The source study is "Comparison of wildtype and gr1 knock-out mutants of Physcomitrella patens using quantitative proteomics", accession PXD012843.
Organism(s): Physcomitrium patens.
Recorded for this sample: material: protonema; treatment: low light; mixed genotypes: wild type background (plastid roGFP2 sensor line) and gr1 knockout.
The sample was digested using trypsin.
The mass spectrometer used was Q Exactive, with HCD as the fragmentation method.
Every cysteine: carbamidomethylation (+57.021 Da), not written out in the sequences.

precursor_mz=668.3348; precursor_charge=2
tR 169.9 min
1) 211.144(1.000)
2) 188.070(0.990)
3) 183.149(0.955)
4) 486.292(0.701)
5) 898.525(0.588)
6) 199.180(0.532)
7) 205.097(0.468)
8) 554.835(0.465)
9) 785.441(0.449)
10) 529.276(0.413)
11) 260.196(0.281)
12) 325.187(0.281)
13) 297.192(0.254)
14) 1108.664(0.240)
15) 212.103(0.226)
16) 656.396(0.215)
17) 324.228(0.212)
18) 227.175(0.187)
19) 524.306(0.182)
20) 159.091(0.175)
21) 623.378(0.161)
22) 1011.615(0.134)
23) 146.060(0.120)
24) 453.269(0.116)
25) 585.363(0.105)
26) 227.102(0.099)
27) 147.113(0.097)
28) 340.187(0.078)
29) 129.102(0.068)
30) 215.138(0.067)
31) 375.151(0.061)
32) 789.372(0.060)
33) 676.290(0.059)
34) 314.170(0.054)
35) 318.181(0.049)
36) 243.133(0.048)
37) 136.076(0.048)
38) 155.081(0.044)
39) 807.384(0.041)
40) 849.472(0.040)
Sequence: LTGTDVGYPGGLW
Certainty: fairly confident, 90%
Chemical formula: C62H90N14O19; Monoisotopic mass: 1334.6507 Da; Precursor error: +3.3 ppm; Matched intensity: 13%; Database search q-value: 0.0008; Peptide ends: one end was not made by the enzyme; Stretches of unproven order: L1-T2, G3-Y8, P9-G11
Assigned peaks: 136.076 = Y immonium; 159.091 = W immonium; 205.097 = y1; 215.138 = b2; 318.181 = y2; 529.276 = y5; 789.372 = b8-H2O; 807.384 = b8